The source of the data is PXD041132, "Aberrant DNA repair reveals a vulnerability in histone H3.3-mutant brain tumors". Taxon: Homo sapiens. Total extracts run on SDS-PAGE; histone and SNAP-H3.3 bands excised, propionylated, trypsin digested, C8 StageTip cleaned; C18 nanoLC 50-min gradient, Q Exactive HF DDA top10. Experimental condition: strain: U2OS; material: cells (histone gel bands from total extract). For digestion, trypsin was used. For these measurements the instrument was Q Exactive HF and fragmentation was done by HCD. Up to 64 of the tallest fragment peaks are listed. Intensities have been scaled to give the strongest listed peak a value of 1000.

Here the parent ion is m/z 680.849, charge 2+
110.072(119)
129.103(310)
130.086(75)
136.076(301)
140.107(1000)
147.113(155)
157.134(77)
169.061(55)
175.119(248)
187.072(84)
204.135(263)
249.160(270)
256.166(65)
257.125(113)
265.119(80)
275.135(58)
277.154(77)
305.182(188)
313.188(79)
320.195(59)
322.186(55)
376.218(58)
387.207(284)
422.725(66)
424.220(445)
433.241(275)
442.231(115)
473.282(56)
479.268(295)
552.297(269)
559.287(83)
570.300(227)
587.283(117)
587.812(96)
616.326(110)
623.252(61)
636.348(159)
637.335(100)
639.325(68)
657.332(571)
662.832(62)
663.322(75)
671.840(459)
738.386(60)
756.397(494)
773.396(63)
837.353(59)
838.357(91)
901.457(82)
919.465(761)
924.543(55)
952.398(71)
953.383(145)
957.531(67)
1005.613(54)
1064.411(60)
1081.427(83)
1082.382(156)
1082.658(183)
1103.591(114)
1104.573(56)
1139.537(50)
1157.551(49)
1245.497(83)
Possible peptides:
- EGAK(prop)YVSHGATGK	0.90
Molecular formula: C59H93N17O20 | Calculated mass: 1359.6783 Da | Matched intensity: 57% | Bond coverage: 12 of 12 | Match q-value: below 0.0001 | Protein match: Argininosuccinate synthase (ASS1, P00966) | Position in protein: 109-121 | Protein's organism: Homo sapiens | Measured neutral mass: 1359.683 Da | Residues the ladder does not order: none
Peak identities: 147.113 is y1, 204.135 is y2, 305.182 is y3, 376.218 is y4, 433.241 is y5, 570.300 is y6, 657.332 is y7, 756.397 is y8, 919.465 is y9, 1103.591 is y10, 552.297 is y10^2+, 587.812 is y11^2+, 616.326 is y12^2+, 187.072 is b2, 442.231 is b4, 1157.551 is b11, 129.103 is y1-H2O, 130.086 is y1-NH3, 639.325 is y7-H2O, 738.386 is y8-H2O, 901.457 is y9-H2O, 169.061 is b2-H2O, 424.220 is b4-H2O, 587.283 is b5-H2O, 671.840 is p-H2O^2+, 256.166 is int AK(prop), 313.188 is int GAK(prop), 110.072 is imm. H, 136.076 is imm. Y